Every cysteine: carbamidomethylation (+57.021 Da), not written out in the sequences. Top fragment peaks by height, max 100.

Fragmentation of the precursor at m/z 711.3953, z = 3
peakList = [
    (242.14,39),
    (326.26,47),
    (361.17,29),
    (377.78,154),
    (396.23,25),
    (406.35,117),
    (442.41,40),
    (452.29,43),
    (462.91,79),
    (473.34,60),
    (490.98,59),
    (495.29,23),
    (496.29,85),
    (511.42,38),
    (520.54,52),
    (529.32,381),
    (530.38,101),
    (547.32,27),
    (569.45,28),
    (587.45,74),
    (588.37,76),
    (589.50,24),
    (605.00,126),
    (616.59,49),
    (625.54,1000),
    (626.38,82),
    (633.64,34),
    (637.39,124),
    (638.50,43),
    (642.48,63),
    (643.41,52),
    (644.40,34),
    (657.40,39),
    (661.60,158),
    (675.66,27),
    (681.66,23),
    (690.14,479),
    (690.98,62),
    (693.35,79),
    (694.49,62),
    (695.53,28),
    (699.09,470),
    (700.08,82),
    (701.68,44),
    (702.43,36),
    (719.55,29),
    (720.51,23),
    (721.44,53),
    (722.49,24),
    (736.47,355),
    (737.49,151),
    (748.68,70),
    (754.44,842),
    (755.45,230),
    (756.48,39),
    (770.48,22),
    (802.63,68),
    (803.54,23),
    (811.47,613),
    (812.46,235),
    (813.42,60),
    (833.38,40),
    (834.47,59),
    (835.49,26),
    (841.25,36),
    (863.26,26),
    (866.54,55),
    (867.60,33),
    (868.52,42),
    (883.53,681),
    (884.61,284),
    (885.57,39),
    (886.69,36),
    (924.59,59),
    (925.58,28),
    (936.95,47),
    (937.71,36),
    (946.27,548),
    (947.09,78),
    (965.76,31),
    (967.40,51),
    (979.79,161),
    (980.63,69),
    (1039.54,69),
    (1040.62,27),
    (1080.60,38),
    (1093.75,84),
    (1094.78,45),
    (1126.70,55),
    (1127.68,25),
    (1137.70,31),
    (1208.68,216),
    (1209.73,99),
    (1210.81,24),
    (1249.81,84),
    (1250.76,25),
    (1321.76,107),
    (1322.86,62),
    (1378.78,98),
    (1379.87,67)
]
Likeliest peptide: IQPLGQVFPIDIGPQPAWR
Reliability: 0.99
Other candidates: none close
Chemical formula: C101H154N26O25
Error: +2.9 ppm
Share of listed intensity explained: 74%
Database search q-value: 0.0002
Neutral mass: 2131.164 Da
Order taken from the database: I1-Q2, P3-L4, G5-Q6, P9-I10, P16-A17
Fragment assignments: 625.54 is y11++ | 754.44 is y6 | 883.53 is b8 | 811.47 is y7 | 946.27 is y17++ | 690.14 is b13++ | 699.09 is y12++ | 529.32 is y4 | 736.47 is b7 | 884.61 is b8 isotope | 755.45 is y6 isotope | 1208.68 is b11 | 979.79 is b18++ | 661.60 is b12++ | 377.78 is y6++ | 737.49 is b7 isotope | 605.00 is b11++ | 637.39 is b6 | 406.35 is y7++ | 1321.76 is b12 | 530.38 is y4 isotope | 1209.73 is b11 isotope | 1378.78 is b13 | 1249.81 is y11 | 1093.75 is b10 | 1039.54 is y9 | 1379.87 is b13 isotope | 1322.86 is b12 isotope | 924.59 is y8 | 866.54 is b8-NH3 | 1094.78 is b10 isotope | 638.50 is b6 isotope | 452.29 is b4 | 657.40 is y5 | 242.14 is b2 | 867.60 is b8-NH3 isotope | 361.17 is y2 | 925.58 is y8 isotope | 1040.62 is y9 isotope | 547.32 is b10++ | 1250.76 is y11 isotope

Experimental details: Species sampled: Mycobacterium tuberculosis variant bovis BCG. Recorded for this sample: strain: BCG; material: membrane vesicles; extract: SDS-PAGE in-gel tryptic digest. The enzyme used for digestion was trypsin. The experiment used LTQ Orbitrap Velos Pro as its mass spectrometer. Fragment tolerance: 0.5 m/z.